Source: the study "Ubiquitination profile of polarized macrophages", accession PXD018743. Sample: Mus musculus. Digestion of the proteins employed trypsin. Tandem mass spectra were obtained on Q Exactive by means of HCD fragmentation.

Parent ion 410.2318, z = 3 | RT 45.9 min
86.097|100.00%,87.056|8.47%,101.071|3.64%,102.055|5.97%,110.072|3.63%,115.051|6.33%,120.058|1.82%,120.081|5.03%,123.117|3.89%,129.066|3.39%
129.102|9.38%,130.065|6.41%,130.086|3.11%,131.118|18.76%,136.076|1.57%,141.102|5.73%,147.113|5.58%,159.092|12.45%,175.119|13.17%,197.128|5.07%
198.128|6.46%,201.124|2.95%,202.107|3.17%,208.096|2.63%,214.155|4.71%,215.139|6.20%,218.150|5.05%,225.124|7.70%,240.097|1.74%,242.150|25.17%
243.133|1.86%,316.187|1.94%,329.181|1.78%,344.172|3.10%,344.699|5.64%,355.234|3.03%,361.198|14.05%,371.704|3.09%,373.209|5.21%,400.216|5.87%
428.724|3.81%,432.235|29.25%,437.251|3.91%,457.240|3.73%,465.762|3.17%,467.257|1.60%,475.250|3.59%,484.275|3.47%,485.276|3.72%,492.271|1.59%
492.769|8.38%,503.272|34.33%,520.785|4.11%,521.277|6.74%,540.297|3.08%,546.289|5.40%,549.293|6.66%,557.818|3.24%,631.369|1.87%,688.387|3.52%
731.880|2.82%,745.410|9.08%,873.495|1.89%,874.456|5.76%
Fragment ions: 175.119 [y1 +R]; 361.198 [y2 +W]; 432.235 [y3 +A]; 503.272 [y4 +A]; 745.410 [y5 +K[GG]]; 373.209 [y5^2]; 874.456 [y6 +E]; 242.150 [b2 +LQ]; 355.234 [b3 +L]; 484.275 [b4 +E]; 344.172 [y2-17]; 428.724 [y6-18^2]; 549.293 [y8-18^2]; 225.124 [b2-17]; 214.155 [a2]; 215.139 [internal LE-28]; 243.133 [internal LE]; 86.097 [immonium L/I]; 101.071 [immonium Q]; 102.055 [immonium E]; 159.092 [immonium W]
Proposed peptide: LQLEK[GG]AAWR [confident, 99%]
PTMs: a diglycine remnant of ubiquitin on K5
Calculated monoisotopic mass: 1227.6724 Da
Backbone bonds with an ion: 7 of 8
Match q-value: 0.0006
Source protein: Ubiquitin carboxyl-terminal hydrolase 48 (Usp48, Q3V0C5)
Neutral mass: 1227.674 Da